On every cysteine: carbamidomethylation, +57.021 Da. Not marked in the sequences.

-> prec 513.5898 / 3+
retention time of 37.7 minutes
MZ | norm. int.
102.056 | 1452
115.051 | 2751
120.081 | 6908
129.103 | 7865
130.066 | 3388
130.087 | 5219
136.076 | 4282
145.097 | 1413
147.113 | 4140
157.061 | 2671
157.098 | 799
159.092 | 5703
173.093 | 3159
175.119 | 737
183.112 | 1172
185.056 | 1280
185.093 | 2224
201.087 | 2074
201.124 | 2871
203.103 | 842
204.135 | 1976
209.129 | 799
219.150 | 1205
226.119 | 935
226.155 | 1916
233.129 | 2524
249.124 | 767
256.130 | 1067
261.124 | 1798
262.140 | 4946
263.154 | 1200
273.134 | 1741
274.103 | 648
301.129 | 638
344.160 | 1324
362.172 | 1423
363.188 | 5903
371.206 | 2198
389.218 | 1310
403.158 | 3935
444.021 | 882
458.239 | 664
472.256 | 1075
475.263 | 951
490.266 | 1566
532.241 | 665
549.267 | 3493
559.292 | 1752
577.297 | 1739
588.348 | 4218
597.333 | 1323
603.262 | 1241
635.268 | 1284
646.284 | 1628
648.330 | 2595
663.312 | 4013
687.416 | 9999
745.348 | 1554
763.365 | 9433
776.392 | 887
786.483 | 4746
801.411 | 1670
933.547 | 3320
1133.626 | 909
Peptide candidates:
- KPYTSADLNWTDK (confident)
Mods: none | Precursor error: +4.1 ppm | Intensity explained: 55% | From protein: Flavodoxin-like domain-containing protein (HMPREF9195_00588, A0AA87THD1) | Order taken from the database: K1-P2
Labelled peaks: 763.365: b_7, 129.103: y_1-H2O, 363.188: y_3, 159.092: imm W, 130.087: y_1-NH3, 262.140: y_2, 136.076: imm Y, 147.113: y_1, 663.312: y_5, 549.267: y_4, 173.093: y_3-H2O^2+, 648.330: b_6, 233.129: internal PY-CO, 371.206: b_3-H2O, 226.155: b_2, 261.124: internal PY, 559.292: b_5-H2O, 273.134: internal NW-CO, 577.297: b_5, 646.284: y_5-NH3, 490.266: b_4, 745.348: b_7-H2O, 362.172: internal PYT, 344.160: internal PYT-H2O, 389.218: b_3, 635.268: internal PYTSAD, 472.256: b_4-H2O, 776.392: y_6, 209.129: b_2-NH3, 532.241: y_4-NH3, 274.103: internal SAD, 301.129: internal NW
Probable co-eluting peptide: SNTTAEFVVIRDGK (3+, m/z 512.94): 204.135: y_2, 475.263: y_4, 588.348: y_5, 687.416: y_6, 786.483: y_7, 933.547: y_8, 1133.626: y_10

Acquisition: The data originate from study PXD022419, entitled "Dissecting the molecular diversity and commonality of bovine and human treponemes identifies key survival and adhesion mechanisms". The digesting enzyme was trypsin. Spectra from Q Exactive.